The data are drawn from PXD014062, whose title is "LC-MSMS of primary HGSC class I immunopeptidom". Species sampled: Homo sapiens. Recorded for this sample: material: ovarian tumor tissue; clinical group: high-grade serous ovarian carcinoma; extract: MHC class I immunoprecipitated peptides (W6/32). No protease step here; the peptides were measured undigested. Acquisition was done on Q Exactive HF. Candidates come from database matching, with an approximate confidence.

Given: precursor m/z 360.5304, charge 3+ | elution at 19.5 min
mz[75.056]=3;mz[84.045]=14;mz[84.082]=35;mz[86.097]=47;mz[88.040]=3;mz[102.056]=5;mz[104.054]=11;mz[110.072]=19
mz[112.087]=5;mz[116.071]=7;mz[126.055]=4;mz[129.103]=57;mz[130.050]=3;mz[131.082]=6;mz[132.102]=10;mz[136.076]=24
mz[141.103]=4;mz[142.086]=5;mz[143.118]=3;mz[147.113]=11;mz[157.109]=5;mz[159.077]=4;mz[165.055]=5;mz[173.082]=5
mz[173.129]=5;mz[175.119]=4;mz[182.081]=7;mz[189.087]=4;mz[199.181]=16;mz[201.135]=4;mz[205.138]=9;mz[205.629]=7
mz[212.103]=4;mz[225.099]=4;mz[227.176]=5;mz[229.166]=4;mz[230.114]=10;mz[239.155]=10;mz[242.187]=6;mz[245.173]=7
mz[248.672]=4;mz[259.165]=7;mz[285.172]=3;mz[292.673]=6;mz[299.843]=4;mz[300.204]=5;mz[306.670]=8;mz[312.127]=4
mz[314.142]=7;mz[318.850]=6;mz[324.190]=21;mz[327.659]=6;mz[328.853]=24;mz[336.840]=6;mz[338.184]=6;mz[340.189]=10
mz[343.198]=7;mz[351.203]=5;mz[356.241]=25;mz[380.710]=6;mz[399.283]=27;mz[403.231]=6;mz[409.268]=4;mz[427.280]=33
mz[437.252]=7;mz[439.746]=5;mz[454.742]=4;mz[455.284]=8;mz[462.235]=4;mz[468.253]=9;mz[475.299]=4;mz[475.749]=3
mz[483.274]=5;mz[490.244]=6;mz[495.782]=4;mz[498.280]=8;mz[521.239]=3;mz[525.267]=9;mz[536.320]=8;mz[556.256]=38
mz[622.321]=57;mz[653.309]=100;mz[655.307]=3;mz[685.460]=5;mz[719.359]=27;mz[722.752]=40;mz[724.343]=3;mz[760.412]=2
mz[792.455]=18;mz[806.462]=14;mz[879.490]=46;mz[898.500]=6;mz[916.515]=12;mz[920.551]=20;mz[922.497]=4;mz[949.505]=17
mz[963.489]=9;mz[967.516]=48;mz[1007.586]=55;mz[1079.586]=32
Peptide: RAKAPSRMY
Estimated confidence: 99%
Modifications: none | Monoisotopic mass: 1078.5706 Da | Precursor mass error: -1.1 ppm | Intensity explained: 29% | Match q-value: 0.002 | Organism: Homo sapiens
Annotation: {"imm(K-NH3)": 84.082, "imm(M)": 104.054, "imm(R-NH3)": 112.087, "imm(Y)": 136.076, "y1": 182.081, "b4-H2O(2+)": 205.138, "b4-NH3(2+)": 205.629, "b3": 356.241, "a4": 399.283, "b4-H2O": 409.268, "b4": 427.280, "y8(2+)": 462.235, "y4": 556.256, "y5": 653.309, "y6": 724.343, "b8": 898.500, "prec": 1079.586}